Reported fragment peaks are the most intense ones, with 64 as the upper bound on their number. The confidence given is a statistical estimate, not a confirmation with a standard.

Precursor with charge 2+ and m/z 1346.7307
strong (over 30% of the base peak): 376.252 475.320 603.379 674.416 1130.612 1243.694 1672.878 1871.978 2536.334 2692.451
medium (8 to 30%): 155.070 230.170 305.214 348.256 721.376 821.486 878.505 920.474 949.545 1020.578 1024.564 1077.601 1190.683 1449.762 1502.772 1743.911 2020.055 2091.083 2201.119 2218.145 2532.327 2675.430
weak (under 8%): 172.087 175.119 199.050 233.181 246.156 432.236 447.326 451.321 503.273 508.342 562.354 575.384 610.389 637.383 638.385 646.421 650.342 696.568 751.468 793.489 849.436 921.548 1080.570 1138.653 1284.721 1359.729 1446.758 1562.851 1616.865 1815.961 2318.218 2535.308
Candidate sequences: {"(tmtpro)-AVQAFGAAGLGSDLPLAQAFAWAR": "firm"}
Modified residues: a TMTpro tag on the N-terminus
Molecular formula: C118[13C]7H191N31[15N]2O33
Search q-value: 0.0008
From protein: Acyl-CoA dehydrogenase family member 10 (ACAD10, A0A9F3W271)
Protein positions: 1026-1049
Protein's organism: Python bivittatus
Peak assignments:
- 175.119: y1
- 246.156: y2
- 305.214: whole tag
- 348.256: a1
- 376.252: b1
- 432.236: y3
- 447.326: a2
- 475.320: b2
- 503.273: y4
- 575.384: a3
- 603.379: b3
- 646.421: a4
- 650.342: y5
- 674.416: b4
- 721.376: y6
- 793.489: a5
- 821.486: b5
- 849.436: y7
- 878.505: b6
- 920.474: y8
- 921.548: a7
- 949.545: b7
- 1020.578: b8
- 1077.601: b9
- 1130.612: y10
- 1190.683: b10
- 1243.694: y11
- 1449.762: b13
- 1502.772: y14
- 1562.851: b14
- 1672.878: y16
- 1743.911: y17
- 1871.978: y19
- 2201.119: y22-17
- 2218.145: y22
- 2692.451: precursor

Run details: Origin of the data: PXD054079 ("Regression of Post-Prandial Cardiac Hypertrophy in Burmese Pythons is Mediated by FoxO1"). Sample source (organism): Python bivittatus. Experimental condition: material: heart ventricle tissue; mixed: pooled feeding timepoints (TMT multiplex). Proteins were cut into peptides with trypsin. Tandem mass spectra were obtained on Q Exactive HF-X. Processing: isotope clusters collapsed and converted to charge 1; other peaks left as measured.